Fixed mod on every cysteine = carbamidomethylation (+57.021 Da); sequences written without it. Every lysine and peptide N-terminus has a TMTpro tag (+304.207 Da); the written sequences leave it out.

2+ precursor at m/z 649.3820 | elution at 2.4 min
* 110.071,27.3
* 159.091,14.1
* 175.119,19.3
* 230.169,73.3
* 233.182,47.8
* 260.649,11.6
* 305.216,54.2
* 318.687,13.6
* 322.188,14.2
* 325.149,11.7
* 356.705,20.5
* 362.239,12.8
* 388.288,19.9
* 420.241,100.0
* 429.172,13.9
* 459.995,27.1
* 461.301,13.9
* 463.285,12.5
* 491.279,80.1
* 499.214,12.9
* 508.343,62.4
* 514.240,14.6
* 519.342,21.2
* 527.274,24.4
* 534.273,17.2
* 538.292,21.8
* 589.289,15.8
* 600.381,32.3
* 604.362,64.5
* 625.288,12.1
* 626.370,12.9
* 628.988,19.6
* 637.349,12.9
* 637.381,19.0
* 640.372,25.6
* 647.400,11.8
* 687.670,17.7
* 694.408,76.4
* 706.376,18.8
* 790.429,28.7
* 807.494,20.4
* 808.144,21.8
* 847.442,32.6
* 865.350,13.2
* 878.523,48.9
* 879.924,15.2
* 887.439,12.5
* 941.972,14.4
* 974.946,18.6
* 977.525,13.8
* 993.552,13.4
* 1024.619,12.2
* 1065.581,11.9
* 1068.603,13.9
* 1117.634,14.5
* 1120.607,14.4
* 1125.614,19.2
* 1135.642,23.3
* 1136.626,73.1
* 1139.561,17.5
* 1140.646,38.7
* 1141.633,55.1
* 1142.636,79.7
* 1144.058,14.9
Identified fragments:
- 508.343: y2 +GK
- 637.381: y3 +E
- 694.408: y4 +G
- 807.494: y5 +I
- 878.523: y6 +A
- 420.241: b1 +D
- 491.279: b2 +A
- 604.362: b3 +I
- 790.429: b5 +GE
- 847.442: b6 +G
- 463.285: a2
- 640.372: precursor-18^2+
- 305.216: whole tag
Putative peptide: DAIGEGK (0.99)
Mods: only the fixed ones
Chemical formula: C44[13C]14H98N10[15N]4O18
Monoisotopic mass: 1296.7535 Da
Precursor mass error: -3.1 ppm
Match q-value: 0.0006
From protein: Myelin-oligodendrocyte glycoprotein (MOG, Q16653)
Location: 103-109
Order not fixed by the main ion series: none

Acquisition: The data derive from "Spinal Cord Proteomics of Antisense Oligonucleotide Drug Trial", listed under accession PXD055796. The sample was obtained from Homo sapiens. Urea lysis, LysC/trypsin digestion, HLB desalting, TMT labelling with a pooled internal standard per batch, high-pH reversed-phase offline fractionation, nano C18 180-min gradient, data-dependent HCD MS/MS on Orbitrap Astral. Sample conditions: run type: fraction series; material: spinal cord tissue; extract: high-pH reversed-phase peptide fraction; fraction: 86. Peptides were produced with trypsin as the protease. Setup: Orbitrap Astral, HCD.